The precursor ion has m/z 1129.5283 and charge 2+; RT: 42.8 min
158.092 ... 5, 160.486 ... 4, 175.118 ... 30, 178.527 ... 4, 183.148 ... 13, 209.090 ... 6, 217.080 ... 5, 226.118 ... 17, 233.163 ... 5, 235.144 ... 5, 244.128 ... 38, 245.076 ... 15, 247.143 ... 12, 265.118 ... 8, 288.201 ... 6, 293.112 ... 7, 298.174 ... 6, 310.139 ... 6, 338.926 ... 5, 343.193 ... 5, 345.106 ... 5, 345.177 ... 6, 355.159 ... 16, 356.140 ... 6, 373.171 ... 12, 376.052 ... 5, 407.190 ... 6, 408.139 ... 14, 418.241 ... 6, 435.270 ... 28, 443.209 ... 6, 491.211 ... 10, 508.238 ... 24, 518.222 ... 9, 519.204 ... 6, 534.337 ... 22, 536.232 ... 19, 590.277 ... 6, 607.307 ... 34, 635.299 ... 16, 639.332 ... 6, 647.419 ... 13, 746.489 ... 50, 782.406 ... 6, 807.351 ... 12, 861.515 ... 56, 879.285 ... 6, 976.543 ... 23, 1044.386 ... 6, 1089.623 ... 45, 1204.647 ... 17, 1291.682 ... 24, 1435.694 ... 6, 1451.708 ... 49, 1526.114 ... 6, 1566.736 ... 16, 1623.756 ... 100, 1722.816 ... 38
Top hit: KDEYVGDC(+57.02)SDIDDVIVFLR (0.99)
Mods: carbamidomethylation on C8
Theoretical neutral mass: 2257.0573 Da
Error: -6.7 ppm
Matched intensity: 86%
Bond coverage: 17 of 18
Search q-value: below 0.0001
From protein: DNA topoisomerase (ATP-hydrolyzing) (Fjoh_2475, A5FH14)
Protein positions: 548-566
Neutral mass: 2257.042 Da
Order not fixed by the main ion series: K1-D2
Marked peaks: 175.12 [y1], 288.20 [y2], 435.27 [y3], 534.34 [y4], 647.42 [y5], 746.49 [y6], 861.52 [y7], 976.54 [y8], 1089.62 [y9], 1204.65 [y10], 1291.68 [y11], 1451.71 [y12], 1566.74 [y13], 1623.76 [y14], 1722.82 [y15], 244.13 [b2], 373.17 [b3], 536.23 [b4], 635.30 [b5], 807.35 [b7], 158.09 [y1-NH3], 418.24 [y3-NH3], 226.12 [b2-H2O], 355.16 [b3-H2O], 356.14 [b3-NH3], 518.22 [b4-H2O], 519.20 [b4-NH3], 345.18 [a3], 508.24 [a4], 607.31 [a5], 217.08 [internal DE-CO], 245.08 [internal DE], 247.14 [internal VF], 265.12 [internal EY-CO], 293.11 [internal EY], 408.14 [internal DEY], 443.21 [internal IDDV]

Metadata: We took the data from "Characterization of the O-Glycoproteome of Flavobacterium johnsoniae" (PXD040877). Species of origin: Flavobacterium johnsoniae UW101. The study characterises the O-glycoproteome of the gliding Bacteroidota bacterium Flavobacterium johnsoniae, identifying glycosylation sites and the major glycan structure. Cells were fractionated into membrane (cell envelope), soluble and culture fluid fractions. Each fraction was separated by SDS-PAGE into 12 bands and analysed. Experimental condition: strain: UW101; material: soluble fraction; extract: SDS-PAGE gel bands, trypsin digest. Peptides were generated by digestion with trypsin. Data were collected on Orbitrap Fusion Lumos.